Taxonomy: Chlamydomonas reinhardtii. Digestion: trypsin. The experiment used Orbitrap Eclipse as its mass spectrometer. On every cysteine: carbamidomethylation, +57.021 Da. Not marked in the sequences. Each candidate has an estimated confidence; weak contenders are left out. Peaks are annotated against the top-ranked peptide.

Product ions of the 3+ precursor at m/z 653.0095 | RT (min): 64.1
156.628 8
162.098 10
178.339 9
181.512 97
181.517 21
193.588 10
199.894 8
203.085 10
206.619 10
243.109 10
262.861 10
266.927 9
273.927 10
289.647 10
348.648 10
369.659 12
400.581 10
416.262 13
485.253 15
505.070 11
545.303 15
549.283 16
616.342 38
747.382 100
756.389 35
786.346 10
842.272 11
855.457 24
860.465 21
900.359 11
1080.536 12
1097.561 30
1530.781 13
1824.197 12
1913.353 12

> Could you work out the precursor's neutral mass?
The value is 1956.007 Da, the product of (m/z − 1.00728) and 3.

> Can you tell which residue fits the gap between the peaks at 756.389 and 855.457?
The gap is 99.068, which matches valine (V), residue mass 99.068.

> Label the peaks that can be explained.
416.262: y3 | 545.303: y4 | 616.342: y5 | 747.382: y6 | 860.465: y7 | 756.389: b7 | 855.457: b8 | 485.253: b9²⁺ | 1097.561: b10 | 549.283: b10²⁺ | 1080.536: b10-NH3 | 203.085: internal-MA | 243.109: internal-NQ

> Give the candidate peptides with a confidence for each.
KLNDVADVNQIMAEIQR (firm)

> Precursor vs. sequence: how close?
The theoretical m/z is 653.0106, which gives an error of -1.6 ppm.

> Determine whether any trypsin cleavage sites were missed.
n = 1; after K1.

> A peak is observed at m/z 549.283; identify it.
m/z 549.283 is labelled b10²⁺, which refers to the first 10 residues (KLNDVADVNQ), charge 2+.